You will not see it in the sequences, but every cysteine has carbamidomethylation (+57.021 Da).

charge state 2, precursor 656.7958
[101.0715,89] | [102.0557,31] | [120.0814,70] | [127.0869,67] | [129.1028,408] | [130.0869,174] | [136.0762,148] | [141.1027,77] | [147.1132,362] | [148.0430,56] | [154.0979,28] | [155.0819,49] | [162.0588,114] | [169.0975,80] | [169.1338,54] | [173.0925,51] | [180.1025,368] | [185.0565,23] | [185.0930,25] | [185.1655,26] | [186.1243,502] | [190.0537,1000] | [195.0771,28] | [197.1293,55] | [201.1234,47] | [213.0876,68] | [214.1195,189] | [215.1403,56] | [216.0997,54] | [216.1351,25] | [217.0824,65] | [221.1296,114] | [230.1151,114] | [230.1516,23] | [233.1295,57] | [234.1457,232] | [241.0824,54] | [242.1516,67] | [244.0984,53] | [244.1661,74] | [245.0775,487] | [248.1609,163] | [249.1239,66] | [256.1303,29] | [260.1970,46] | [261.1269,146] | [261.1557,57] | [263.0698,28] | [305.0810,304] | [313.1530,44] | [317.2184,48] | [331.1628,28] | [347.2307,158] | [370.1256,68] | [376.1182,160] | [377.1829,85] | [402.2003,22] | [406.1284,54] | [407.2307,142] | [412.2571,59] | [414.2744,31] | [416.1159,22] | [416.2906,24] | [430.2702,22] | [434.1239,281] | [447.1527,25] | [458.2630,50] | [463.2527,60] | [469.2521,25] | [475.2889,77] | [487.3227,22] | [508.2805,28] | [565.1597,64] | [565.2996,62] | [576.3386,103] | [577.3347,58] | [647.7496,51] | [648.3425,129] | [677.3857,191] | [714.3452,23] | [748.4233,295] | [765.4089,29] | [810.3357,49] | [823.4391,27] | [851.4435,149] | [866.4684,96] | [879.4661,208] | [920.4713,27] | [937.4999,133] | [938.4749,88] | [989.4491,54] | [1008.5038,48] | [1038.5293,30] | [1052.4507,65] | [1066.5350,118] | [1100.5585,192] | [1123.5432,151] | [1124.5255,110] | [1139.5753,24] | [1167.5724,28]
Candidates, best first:
1) [Acetyl]-M[Oxidation]DEMATTQISK [0.99]
Molecular formula: C52H89N13O22S2 | Calculated mass: 1311.5687 Da | Mass error: +6.4 ppm | Intensity explained: 46% | Bond coverage: 10 of 10 | Protein: Plastin-3 (PLS3, P13797) | Organism: Homo sapiens
Ion assignments: Imm-Q 101.07, Imm-E 102.06, y(1)-H2O+ 129.10, y(1)-NH3+ 130.09, y(1)+ 147.11, a(1)+ 162.06, b(1)+ 190.05, y(2)-H2O+ 216.14, y(2)+ 234.15, b(2)-CH4SO+ 241.08, b(2)+ 305.08, int TTQ-H2O 313.15, int TTQ 331.16, y(3)+ 347.23, b(3)-CH4SO+ 370.13, int DEM 376.12, int ATTQ 402.20, a(3)+ 406.13, b(3)-H2O+ 416.12, b(3)+ 434.12, int DEMA 447.15, y(4)-NH3+ 458.26, y(4)+ 475.29, b(4)+ 565.16, y(5)+ 576.34, y(6)+ 677.39, y(7)+ 748.42, y(8)+ 879.47, y(9)+ 1008.50, y(10)+ 1123.54

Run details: The sample material stems from Homo sapiens. Recorded for this sample: method: Q Exactive, LC-MS/MS. Protein cleavage by trypsin. MS/MS fragmentation: HCD.